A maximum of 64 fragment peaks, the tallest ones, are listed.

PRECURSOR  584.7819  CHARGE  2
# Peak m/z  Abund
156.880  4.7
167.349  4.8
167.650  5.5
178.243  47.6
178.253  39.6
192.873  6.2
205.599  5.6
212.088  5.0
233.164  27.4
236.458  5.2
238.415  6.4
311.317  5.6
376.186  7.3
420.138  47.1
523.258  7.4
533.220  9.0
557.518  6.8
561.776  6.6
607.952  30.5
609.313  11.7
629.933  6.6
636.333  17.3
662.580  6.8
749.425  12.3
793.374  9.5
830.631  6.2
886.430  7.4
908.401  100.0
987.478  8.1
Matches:
* FLDFITYSY (high, 98%)
Mods: none; Error: +0.4 ppm; From protein: V-type proton ATPase subunit d 1 (ATP6V0D1, P61421); Order not fixed by the main ion series: F1-L2, T6-S8
Ion assignments:
- a2, 233.164
- b3, 376.186
- b4, 523.258
- y4, 533.220
- b5, 636.333
- y6, 793.374
- y7, 908.401
- b8, 987.478

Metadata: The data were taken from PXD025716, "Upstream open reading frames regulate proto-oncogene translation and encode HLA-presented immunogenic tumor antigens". The sample was obtained from Homo sapiens. Conditions of this sample: material: CD34-enriched hematopoietic progenitor cells from mobilized blood; clinical group: benign (no hematological malignancy); extract: HLA class I peptides (W6/32 immunoaffinity); method: nano-LC-MS/MS, Orbitrap Fusion Lumos, CID, positive. The workflow contained no protease digestion step. MS/MS fragmentation: CID.